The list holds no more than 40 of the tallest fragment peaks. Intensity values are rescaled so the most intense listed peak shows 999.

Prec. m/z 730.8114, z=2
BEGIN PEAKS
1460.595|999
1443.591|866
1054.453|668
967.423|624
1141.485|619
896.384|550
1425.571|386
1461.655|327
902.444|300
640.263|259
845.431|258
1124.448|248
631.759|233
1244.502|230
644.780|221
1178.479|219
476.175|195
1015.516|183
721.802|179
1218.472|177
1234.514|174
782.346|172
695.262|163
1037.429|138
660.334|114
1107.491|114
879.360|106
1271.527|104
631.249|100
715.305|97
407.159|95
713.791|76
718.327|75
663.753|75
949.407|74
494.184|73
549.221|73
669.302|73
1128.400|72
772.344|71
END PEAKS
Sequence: GDFSSANNRDNTY [0.99]
Chemical formula: C59H85N19O25
Explained intensity: 59%
Bonds covered: 9 of 12
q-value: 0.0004
Taxon: Homo sapiens
Residues the ladder does not order: G1-D2, N8-R9, D10-N11
What each peak is:
BEGIN PEAKS
1460.595|999 = precursor
1443.591|866 = ?
1054.453|668 = y9
967.423|624 = y8
1141.485|619 = y10
896.384|550 = y7
1425.571|386 = ?
1461.655|327 = ?
902.444|300 = ?
640.263|259 = b12^2+
845.431|258 = ?
1124.448|248 = y10-NH3
631.759|233 = b12-NH3^2+
1244.502|230 = ?
644.780|221 = y11^2+
1178.479|219 = b11
476.175|195 = b5-H2O
1015.516|183 = ?
721.802|179 = precursor-H2O^2+
1218.472|177 = ?
1234.514|174 = ?
782.346|172 = y6
695.262|163 = ?
1037.429|138 = y9-NH3
660.334|114 = ?
1107.491|114 = ?
879.360|106 = y7-NH3
1271.527|104 = y11-NH3
631.249|100 = ?
715.305|97 = ?
407.159|95 = b4
713.791|76 = ?
718.327|75 = ?
663.753|75 = ?
949.407|74 = b9
494.184|73 = b5
549.221|73 = ?
669.302|73 = ?
1128.400|72 = ?
772.344|71 = ?
END PEAKS

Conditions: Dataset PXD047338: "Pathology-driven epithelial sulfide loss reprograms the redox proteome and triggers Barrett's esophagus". In terms of species, the sample is from Homo sapiens. The study examines protein persulfidation and total proteome changes in esophageal epithelium across healthy squamous, reflux-exposed (GERD) and metaplastic (Barrett's esophagus) tissue from patients. Experimental models altering hydrogen sulfide levels are also used. Sample details: material: esophageal biopsy. The digesting enzyme was trypsin. Spectra were acquired on timsTOF Pro 2.